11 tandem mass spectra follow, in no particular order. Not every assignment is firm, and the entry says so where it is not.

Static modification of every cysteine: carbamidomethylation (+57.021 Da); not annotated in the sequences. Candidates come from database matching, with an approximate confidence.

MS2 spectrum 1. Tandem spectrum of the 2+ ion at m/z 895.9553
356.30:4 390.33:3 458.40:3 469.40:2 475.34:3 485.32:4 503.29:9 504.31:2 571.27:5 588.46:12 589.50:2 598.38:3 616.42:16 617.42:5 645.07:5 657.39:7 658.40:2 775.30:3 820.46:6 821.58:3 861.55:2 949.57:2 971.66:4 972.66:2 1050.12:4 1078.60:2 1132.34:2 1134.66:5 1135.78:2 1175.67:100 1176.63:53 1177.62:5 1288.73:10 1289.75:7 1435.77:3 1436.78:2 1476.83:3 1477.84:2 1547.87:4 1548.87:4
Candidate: DGKSDILIEDETSIQK
Probability correct: 0.90
Mass error: +0.8 ppm; Intensity explained: 77%; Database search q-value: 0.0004; Taxon: Homo sapiens
Annotated peaks:
458.40 y4-NH3
485.32 b5-H2O
503.29 b5
504.31 b5 isotope
588.46 y10(2+) or a6
598.38 b6-H2O
616.42 b6
617.42 b6 isotope
645.07 y11(2+)
820.46 y7
821.58 y7 isotope
949.57 y8
971.66 b9
972.66 b9 isotope
1175.67 y10
1176.63 y10 isotope
1288.73 y11
1289.75 y11 isotope

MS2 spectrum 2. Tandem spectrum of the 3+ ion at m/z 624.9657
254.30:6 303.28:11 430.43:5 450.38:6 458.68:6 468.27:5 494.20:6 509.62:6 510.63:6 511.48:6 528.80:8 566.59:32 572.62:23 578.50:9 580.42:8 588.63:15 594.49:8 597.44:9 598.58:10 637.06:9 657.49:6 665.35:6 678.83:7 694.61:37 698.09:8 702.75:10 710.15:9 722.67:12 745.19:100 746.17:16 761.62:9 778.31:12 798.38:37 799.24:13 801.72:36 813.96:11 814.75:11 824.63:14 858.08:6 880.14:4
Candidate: EDPAGMEASTMPISALPR
Probability correct: 0.65
Annotated peaks:
254.30 y2-H2O
572.62 y11(2+)
637.06 y12(2+)
702.75 y13(2+)
745.19 b15(2+)
801.72 b16(2+)
814.75 y16(2+)

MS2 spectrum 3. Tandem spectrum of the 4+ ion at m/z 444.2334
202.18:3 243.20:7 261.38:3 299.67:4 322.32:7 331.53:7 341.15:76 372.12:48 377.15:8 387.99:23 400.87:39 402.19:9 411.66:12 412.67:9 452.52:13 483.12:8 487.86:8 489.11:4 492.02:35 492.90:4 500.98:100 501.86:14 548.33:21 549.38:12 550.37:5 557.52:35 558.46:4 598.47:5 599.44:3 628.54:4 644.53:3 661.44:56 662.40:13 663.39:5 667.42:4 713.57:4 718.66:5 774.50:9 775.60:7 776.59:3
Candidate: NSGSAARPSTAIGLCRR
Probability correct: 0.80
Annotated peaks:
202.18 b2
387.99 y6(2+)
492.02 b11-H2O(2+)
500.98 b11(2+)
548.33 b12-H2O(2+) or y16-H2O(3+)
557.52 b12(2+)
661.44 y5
662.40 y5 isotope
774.50 y6

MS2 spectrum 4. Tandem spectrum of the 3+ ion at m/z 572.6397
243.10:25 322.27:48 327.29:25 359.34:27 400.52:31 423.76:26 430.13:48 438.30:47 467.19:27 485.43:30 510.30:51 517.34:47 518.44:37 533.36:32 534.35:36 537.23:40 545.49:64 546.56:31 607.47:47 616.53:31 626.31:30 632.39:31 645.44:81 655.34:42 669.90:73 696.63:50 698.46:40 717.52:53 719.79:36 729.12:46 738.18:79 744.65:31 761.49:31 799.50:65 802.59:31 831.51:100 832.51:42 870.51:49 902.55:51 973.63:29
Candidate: IKKDPYTATM[Oxidation]IGFSK
Probability correct: 0.90
Mass error: +0.5 ppm; Intensity explained: 26%; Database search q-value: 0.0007; Taxon: Homo sapiens
Annotated peaks:
243.10 b4(2+)
400.52 y7(2+)
423.76 b7(2+)
438.30 y4
467.19 b4-H2O
485.43 b4
616.53 y11(2+)
698.46 y6
738.18 y13(2+)
799.50 y7
870.51 y8

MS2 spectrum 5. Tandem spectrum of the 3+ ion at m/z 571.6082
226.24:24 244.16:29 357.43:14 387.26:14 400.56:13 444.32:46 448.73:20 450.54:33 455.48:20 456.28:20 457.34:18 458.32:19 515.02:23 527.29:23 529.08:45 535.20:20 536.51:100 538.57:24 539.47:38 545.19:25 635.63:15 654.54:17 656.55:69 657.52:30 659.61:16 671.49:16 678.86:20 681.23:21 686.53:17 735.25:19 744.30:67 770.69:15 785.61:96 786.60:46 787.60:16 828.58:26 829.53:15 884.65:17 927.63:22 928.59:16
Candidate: GDRVVECQLETHNR
Probability correct: 0.90
Mass error: -1.9 ppm; Intensity explained: 16%; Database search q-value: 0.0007; Taxon: Homo sapiens
Annotated peaks:
527.29 y4 or b5
529.08 y8(2+) or b9(2+)
635.63 b11-H2O(2+)
656.55 y5 or b6
828.58 y13(2+)

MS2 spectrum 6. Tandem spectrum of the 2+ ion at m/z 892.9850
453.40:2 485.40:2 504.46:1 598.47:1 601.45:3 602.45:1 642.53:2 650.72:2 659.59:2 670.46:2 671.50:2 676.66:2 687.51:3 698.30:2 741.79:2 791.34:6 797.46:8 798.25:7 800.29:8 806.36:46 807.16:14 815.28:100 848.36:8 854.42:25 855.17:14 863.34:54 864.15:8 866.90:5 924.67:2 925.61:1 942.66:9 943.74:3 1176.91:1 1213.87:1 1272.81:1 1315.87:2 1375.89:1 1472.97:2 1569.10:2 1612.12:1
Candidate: RPAQPHRPSPASSLQR
Probability correct: 0.90
Mass error: +0.0 ppm; Intensity explained: 46%; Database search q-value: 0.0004; Taxon: Homo sapiens
Annotated peaks:
659.59 a6
687.51 b6
806.36 b15(2+) or y15-H2O(2+)
815.28 y15(2+)
924.67 y9-H2O
942.66 y9
943.74 y9 isotope

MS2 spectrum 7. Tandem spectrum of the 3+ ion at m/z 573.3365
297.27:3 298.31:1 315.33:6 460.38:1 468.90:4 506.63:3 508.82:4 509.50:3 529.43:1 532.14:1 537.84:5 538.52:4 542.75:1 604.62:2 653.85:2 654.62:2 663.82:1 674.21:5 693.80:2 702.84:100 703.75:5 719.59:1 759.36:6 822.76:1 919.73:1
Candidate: LEELQRKLGAAPPPAK
Probability correct: 0.85
Mass error: -0.6 ppm; Intensity explained: 73%; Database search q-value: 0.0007; Taxon: Homo sapiens
Annotated peaks:
297.27 y3-H2O
315.33 y3
468.90 b13(3+)
509.50 y5
674.21 y13(2+)
702.84 b13(2+)

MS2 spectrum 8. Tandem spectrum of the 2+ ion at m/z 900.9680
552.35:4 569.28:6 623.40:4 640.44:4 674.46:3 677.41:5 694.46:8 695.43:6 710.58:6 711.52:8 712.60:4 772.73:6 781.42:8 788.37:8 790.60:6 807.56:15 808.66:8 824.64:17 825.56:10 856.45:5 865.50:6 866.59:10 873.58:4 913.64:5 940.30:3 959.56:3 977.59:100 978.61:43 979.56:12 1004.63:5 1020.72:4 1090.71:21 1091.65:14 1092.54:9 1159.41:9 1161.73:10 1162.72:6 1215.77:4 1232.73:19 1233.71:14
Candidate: INQNVAALPVASSVM[Oxidation]DR
Probability correct: 0.90
Mass error: +0.8 ppm; Intensity explained: 72%; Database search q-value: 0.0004; Taxon: Homo sapiens
Annotated peaks:
552.35 b5-NH3
569.28 b5
640.44 b6
694.46 b7-NH3
710.58 y6
711.52 b7
712.60 b7 isotope
781.42 y7
807.56 b8-NH3
808.66 b8-NH3 isotope
824.64 b8
825.56 b8 isotope
959.56 y9-H2O
977.59 y9
978.61 y9 isotope
1020.72 b10
1090.71 y10
1161.73 y11
1162.72 y11 isotope
1215.77 y12-NH3
1232.73 y12
1233.71 y12 isotope

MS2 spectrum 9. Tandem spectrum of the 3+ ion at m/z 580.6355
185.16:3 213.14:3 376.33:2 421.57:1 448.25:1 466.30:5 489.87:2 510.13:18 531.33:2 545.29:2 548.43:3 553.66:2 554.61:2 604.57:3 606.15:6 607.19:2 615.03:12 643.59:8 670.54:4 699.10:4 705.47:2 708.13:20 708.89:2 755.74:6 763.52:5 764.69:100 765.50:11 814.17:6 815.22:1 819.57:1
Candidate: VLLKRCQYEPDYR
Probability correct: 0.90
Mass error: +1.3 ppm; Intensity explained: 64%; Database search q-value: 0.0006; Taxon: Homo sapiens
Annotated peaks:
185.16 a2
213.14 b2
510.13 y11(3+)
643.59 y9(2+)
708.13 y10(2+)
764.69 y11(2+)

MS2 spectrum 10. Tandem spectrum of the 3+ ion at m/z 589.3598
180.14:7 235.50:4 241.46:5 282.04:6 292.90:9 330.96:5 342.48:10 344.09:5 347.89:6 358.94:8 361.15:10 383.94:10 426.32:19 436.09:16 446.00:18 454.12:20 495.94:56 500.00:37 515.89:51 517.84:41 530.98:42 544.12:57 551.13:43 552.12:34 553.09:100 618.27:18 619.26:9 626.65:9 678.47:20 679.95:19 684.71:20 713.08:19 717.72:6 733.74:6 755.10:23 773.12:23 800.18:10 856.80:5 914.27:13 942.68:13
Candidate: not identified

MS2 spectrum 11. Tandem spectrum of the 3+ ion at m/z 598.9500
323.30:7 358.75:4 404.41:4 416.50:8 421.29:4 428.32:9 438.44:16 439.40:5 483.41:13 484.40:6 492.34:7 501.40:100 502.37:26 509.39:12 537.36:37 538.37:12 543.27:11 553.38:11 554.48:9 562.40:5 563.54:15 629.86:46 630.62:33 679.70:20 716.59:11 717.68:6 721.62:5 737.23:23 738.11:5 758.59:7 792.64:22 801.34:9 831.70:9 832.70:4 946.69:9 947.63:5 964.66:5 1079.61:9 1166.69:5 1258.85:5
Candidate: no reliable match

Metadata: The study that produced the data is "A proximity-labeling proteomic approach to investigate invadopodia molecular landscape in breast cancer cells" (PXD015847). Origin (species): Homo sapiens. BioID proximity biotinylation was used to map the in-cell neighbours of the invadopodia protein Tks5 in MDA-MB-231 breast cancer cells seeded on gelatin. Biotinylated proteins captured from cells expressing full-length Tks5-BirA*, PX-domain-deleted Tks5-BirA* (short form, not localized to invadopodia) or BirA* alone were compared by label-free quantification, with biological duplicates each injected three times. Enzyme used for proteolysis: trypsin. The peptides were measured on LTQ Orbitrap Velos. Fragments were measured at unit resolution, so match them within 0.5 m/z.